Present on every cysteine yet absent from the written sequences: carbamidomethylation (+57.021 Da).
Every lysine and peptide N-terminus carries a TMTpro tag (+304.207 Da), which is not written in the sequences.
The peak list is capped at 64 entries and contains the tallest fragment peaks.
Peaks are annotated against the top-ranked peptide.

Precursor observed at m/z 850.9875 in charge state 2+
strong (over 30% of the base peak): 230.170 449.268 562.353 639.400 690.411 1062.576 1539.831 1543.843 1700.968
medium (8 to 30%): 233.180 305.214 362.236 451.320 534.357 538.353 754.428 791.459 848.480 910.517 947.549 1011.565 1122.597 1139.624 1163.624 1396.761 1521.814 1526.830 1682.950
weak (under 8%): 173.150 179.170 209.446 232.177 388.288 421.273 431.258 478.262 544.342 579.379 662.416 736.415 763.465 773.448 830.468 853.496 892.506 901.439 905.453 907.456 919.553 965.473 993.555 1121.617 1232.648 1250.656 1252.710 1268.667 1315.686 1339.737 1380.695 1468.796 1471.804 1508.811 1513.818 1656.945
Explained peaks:
- 451.320: y_1 +K
- 538.353: y_2 +S
- 639.400: y_3 +T
- 754.428: y_4 +D
- 853.496: y_5 +V
- 910.517: y_6 +G
- 1011.565: y_7 +T
- 1139.624: y_8 +Q
- 1252.710: y_9 +I
- 1339.737: y_10 +S
- 362.236: b_1 +G
- 449.268: b_2 +S
- 562.353: b_3 +I
- 690.411: b_4 +Q
- 791.459: b_5 +T
- 848.480: b_6 +G
- 947.549: b_7 +V
- 1062.576: b_8 +D
- 1163.624: b_9 +T
- 1250.656: b_10 +S
- 736.415: y_4-H2O
- 892.506: y_6-H2O
- 993.555: y_7-H2O
- 1121.617: y_8-H2O
- 1122.597: y_8-NH3
- 431.258: b_2-H2O
- 544.342: b_3-H2O
- 773.448: b_5-H2O
- 830.468: b_6-H2O
- 1232.648: b_10-H2O
- 421.273: a_2
- 534.357: a_3
- 662.416: a_4
- 763.465: a_5
- 919.553: a_7
- 1700.968: prec
- 305.214: intact tag
Leading candidate: GSIQTGVDTSK [very strong, 99%]
Molecular formula: C60[13C]14H127N15[15N]4O25; Cleavages seen: 10 of 10; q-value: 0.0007; Protein: Perilipin-4 (PLIN4, Q96Q06); Position in protein: 251-261; Neutral mass: 1699.960 Da; Residues whose order the peaks leave open: none

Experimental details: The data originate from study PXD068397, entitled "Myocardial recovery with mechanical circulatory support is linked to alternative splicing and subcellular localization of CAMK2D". The sample was sourced from Homo sapiens. enzyme=trypsin. The instrument used was Q Exactive HF-X. Fragments with a clear isotope pattern were recalculated as singly charged ions.